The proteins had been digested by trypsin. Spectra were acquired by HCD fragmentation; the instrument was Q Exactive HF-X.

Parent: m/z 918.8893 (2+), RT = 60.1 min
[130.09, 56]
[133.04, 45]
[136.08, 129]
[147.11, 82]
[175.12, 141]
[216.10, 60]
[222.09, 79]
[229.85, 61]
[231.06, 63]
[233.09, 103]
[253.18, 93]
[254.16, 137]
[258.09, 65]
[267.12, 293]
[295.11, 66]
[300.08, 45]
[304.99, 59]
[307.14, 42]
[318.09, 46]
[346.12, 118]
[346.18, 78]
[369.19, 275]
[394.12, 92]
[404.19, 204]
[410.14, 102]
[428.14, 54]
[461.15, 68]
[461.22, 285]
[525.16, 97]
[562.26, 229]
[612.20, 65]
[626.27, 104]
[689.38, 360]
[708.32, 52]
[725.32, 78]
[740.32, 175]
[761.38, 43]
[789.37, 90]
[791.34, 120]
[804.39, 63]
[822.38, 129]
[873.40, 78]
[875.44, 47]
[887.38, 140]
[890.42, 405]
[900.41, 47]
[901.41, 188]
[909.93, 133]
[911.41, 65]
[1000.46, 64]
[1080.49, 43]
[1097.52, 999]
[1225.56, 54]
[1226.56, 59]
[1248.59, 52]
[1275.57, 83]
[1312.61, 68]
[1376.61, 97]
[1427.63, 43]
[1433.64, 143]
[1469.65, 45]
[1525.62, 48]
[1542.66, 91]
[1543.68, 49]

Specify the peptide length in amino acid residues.
A total of 14 residues.

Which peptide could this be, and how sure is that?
{"MYDDSQPLFNC(cam)YQR": "99%"}

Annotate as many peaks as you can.
133.04 = immonium C(cam) | 136.08 = immonium Y | 175.12 = y1 | 267.12 = a2 | 295.11 = b2 | 300.08 = int. DDS-H2O | 318.09 = int. DDS | 394.12 = int. YDD | 410.14 = b3 | 525.16 = b4 | 626.27 = y4 | 740.32 = y5 | 887.38 = y6 | 1000.46 = y7 | 1080.49 = y8-NH3 | 1097.52 = y8 | 1312.61 = y10 | 1427.63 = y11 | 1525.62 = y12-NH3 | 1542.66 = y12